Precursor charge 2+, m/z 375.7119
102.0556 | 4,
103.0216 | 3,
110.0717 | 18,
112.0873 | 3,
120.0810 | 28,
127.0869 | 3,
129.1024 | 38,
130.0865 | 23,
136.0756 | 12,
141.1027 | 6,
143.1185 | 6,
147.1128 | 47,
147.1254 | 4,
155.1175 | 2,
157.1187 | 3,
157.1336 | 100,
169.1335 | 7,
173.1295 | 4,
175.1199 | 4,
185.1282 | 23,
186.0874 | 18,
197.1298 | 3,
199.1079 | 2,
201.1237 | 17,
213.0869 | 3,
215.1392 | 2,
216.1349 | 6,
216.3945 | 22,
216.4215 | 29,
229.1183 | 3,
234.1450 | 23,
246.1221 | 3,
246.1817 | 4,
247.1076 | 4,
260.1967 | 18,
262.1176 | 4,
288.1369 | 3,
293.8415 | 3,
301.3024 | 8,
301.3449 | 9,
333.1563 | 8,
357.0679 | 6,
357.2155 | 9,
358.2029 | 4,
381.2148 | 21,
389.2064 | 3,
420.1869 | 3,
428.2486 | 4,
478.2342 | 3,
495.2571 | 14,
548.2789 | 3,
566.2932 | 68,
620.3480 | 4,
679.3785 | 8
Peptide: ALANFSK
Posterior probability: 0.99
Also possible: nothing close
Calculated mass: 749.4072 Da
Backbone bonds with an ion: 6 of 6
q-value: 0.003
Protein: Ketimine reductase mu-crystallin (Crym, O54983)
Position in protein: 30-36
Cleavage: one end was not made by the enzyme
Order not fixed by the main ion series: none
Assignments:
| m/z | ion |
|---|---|
| 120.0810 | imm. F |
| 129.1024 | y1-H2O |
| 130.0865 | y1-NH3 |
| 147.1128 | y1 |
| 157.1336 | a2 |
| 185.1282 | b2 |
| 186.0874 | internal AN |
| 216.1349 | y2-H2O |
| 234.1450 | y2 |
| 262.1176 | internal NF |
| 333.1563 | internal ANF |
| 381.2148 | y3 |
| 420.1869 | internal ANFS |
| 478.2342 | y4-NH3 |
| 495.2571 | y4 |
| 548.2789 | y5-H2O |
| 566.2932 | y5 |
| 679.3785 | y6 |

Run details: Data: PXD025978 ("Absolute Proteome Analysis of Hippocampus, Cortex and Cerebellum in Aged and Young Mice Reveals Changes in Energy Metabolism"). Sample from Mus musculus. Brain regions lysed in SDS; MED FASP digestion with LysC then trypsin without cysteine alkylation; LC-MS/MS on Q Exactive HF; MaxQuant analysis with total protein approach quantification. Conditions of this sample: strain: C57BL/10J; extract: SDS lysate, MED FASP LysC and trypsin digest. Proteins were digested with trypsin. Precursors were fragmented using HCD; instrument: Q Exactive HF.